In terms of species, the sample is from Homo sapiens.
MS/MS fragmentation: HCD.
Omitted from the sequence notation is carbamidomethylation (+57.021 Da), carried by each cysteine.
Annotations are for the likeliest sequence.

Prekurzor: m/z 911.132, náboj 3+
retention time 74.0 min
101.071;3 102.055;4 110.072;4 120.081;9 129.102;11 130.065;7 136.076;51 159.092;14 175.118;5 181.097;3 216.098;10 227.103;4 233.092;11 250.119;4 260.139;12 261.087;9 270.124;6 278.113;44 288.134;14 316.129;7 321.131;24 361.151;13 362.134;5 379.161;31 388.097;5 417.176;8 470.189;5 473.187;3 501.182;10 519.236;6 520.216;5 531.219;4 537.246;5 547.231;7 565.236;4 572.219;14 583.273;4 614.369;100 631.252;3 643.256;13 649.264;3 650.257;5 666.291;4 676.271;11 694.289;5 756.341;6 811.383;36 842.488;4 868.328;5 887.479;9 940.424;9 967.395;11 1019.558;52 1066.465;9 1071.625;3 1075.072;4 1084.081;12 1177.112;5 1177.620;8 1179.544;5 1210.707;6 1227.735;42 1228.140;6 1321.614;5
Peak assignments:
- 175.118: y1
- 1227.735: y10
- 614.369: y10^2+
- 1019.558: y17^2+
- 1084.081: y18^2+
- 1177.112: y19^2+
- 278.113: b2
- 379.161: b3
- 565.236: b4
- 694.289: b5
- 1210.707: y10-NH3
- 1075.072: y18-H2O^2+
- 261.087: b2-NH3
- 361.151: b3-H2O
- 362.134: b3-NH3
- 547.231: b4-H2O
- 676.271: b5-H2O
- 250.119: a2
- 537.246: a4
- 666.291: a5
- 216.098: int. NT
- 227.103: int. EP
- 260.139: int. TW-CO
- 270.124: int. TW-H2O
- 288.134: int. TW
- 316.129: int. WE
- 417.176: int. TWE
- 470.189: int. PEEN
- 531.219: int. NTWE
- 583.273: int. PEENI
- 101.071: imm(Q)
- 102.055: imm(E)
- 120.081: imm(F)
- 136.076: imm(Y)
- 159.092: imm(W)
- 1177.620: y19^2+ isotope
Rank 1: YNTWEPEENILDPRLLIAFQNR
Match confidence: very likely
Modifications: none
Elemental formula: C124H187N33O37
Calculated mass: 2730.3766 Da
Bond coverage: 6 of 21
From protein: E3 SUMO-protein ligase CBX4 (CBX4, O00257)
Precursor neutral mass: 2730.374 Da